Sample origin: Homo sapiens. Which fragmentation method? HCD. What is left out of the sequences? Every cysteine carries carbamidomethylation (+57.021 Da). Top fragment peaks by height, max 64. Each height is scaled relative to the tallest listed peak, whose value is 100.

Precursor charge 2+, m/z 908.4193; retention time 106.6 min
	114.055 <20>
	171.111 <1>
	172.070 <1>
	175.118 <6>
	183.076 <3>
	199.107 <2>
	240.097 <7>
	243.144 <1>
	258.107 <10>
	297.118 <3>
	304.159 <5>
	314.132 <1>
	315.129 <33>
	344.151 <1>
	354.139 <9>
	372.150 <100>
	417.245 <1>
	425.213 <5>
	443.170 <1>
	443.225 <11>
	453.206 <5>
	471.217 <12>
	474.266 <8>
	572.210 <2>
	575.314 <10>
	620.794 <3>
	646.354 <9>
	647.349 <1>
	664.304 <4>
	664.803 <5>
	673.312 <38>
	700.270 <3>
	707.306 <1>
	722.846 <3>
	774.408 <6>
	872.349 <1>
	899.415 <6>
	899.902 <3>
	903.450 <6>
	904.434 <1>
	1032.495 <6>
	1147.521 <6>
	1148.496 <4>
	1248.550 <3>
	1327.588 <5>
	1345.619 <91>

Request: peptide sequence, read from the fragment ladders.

Precursor neutral mass is 1814.824 Da (m/z 908.4193, charge state 2+).

y series (read from the C-terminus; start 19.018, water plus a proton):
y1 175.118: +156.100 = R
y2 304.159: +129.041 = E
y3 417.245: +113.086 = L/I
y4 474.266: +57.021 = G
y5 575.314: +101.048 = T
y6 646.354: +71.040 = A
y7 774.408: +128.054 = Q
y8 903.450: +129.042 = E
y9 1032.495: +129.045 = E
y10 1147.521: +115.026 = D
y12 1345.619: +198.098 = perhaps P + T (order unknown)
From the final y ion to the whole peptide (MH+): 470.21 = a stretch that the mass alone does not identify

b series | from N-terminus | start H+ (1.007):
b1 114.055: +113.048 = A with the terminal +42.01
b3 258.107: +144.052 = perhaps G + S (order unknown)
b4 315.129: +57.022 = G
b5 372.150: +57.021 = G
b6 471.217: +99.067 = V

So far the sequence reads [Acetyl]-A(144.052 Da)GGV(198.098 Da)DEEQATGLER, with masses in place of the unread parts. Read L as L or I.

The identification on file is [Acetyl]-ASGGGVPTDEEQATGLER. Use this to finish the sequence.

144.052 Da is SG, whose residues add up to 144.053.
198.098 Da is PT, whose residues add up to 198.100.
The peptide's calculated mass is 1814.828 Da.

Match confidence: 99%
Peaks accounted for: 175.118 -> y1; 304.159 -> y2; 417.245 -> y3; 474.266 -> y4; 575.314 -> y5; 646.354 -> y6; 774.408 -> y7; 903.450 -> y8; 1032.495 -> y9; 1147.521 -> y10; 1345.619 -> y12; 673.312 -> y12^2; 722.846 -> y13^2; 114.055 -> b1; 258.107 -> b3; 315.129 -> b4; 372.150 -> b5; 471.217 -> b6; 664.304 -> y12-H2O^2; 664.803 -> y12-NH3^2; 183.076 -> b2-H2O; 240.097 -> b3-H2O; 297.118 -> b4-H2O; 354.139 -> b5-H2O; 453.206 -> b6-H2O; 443.225 -> a6; 899.415 -> precursor-H2O^2; 899.902 -> precursor-NH3^2; 171.111 -> internal GL; 172.070 -> internal GGG; 199.107 -> internal PT; 314.132 -> internal PTD